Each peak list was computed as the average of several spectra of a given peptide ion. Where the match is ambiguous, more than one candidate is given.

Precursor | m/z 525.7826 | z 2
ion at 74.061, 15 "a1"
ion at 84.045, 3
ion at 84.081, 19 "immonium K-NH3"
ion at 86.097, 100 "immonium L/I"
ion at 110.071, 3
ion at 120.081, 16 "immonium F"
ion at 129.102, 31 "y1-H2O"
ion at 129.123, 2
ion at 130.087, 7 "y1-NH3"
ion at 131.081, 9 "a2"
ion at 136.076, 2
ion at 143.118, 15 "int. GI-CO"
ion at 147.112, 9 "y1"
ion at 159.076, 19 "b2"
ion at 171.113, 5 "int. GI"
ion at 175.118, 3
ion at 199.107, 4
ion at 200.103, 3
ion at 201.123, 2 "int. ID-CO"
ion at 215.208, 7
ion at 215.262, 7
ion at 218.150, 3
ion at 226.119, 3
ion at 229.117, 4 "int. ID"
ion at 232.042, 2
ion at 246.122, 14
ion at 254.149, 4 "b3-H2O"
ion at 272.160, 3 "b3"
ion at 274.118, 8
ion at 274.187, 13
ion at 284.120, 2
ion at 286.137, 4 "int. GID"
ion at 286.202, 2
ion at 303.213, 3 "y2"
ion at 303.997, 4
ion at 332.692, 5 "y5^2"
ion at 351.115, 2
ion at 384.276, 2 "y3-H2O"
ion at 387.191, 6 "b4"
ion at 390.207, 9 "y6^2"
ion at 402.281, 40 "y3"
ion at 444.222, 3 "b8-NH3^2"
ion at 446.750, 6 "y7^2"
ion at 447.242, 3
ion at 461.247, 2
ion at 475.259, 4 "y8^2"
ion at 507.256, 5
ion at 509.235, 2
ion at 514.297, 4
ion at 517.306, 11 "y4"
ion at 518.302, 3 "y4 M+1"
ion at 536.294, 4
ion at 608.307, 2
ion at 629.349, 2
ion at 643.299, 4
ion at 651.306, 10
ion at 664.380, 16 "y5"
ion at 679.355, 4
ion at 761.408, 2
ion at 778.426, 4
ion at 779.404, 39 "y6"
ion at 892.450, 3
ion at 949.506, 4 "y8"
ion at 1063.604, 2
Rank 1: TGIDFDVRK
Certainty: 99%
PTMs: none; Theoretical neutral mass: 1049.5506 Da; Matched intensity: 75%; Backbone bonds with an ion: 8 of 8; From protein: NADH-quinone oxidoreductase subunit C/D (nuoC, P33599); Order not fixed by the main ion series: none

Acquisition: Sample: Escherichia coli. The method of fragmentation was HCD.